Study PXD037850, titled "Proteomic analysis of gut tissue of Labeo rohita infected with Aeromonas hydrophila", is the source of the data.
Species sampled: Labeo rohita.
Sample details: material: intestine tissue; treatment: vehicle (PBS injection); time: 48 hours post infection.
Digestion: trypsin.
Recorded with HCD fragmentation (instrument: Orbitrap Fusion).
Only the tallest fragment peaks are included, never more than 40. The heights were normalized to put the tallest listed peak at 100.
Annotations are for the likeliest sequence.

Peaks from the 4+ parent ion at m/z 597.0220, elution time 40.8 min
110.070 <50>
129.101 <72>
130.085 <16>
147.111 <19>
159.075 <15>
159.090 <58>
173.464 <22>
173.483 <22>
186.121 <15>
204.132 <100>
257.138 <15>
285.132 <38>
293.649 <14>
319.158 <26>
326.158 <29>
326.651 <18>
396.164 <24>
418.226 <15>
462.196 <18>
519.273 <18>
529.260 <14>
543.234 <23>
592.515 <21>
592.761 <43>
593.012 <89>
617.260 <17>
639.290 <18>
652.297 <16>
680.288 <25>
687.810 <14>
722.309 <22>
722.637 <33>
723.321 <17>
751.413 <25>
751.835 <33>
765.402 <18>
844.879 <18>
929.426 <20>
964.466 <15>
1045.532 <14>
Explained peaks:
- y1+ +K, 147.111
- y2+ +G, 204.132
- y3+ +D, 319.158
- y4+ +V, 418.226
- y5+ +T, 519.273
- y9+, 929.426
- y10++ +K, 529.260
- y13++ +SDD, 687.810
- y14++ +A, 723.321
- y15++ +G, 751.835
- y16++ +W, 844.879
- y1-H2O+, 129.101
- y1-NH3+, 130.085
- y2-H2O+, 186.121
- b3-NH3+, 396.164
- b4-NH3+, 543.234
- b5-NH3+, 680.288
- b7-NH3++, 462.196
- prec-H2O++++, 592.515
- prec-NH3++++, 592.761
- int AS, 159.075
- int FH-CO, 257.138
- int FH, 285.132
- H immonium, 110.070
- W immonium, 159.090
- prec-NH3++++ isotope, 593.012
Best match: QFHFHWGASDDKGSEHTVDGK
Confidence: firm
PTMs: none; Formula: C105H145N31O34; Monoisotopic mass: 2384.0570 Da; Precursor mass error: +0.8 ppm; Bonds covered: 11 of 20; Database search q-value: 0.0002; Precursor neutral mass: 2384.059 Da; Order not shown by the fragments: Q1-H5, S9-D11, G13-H16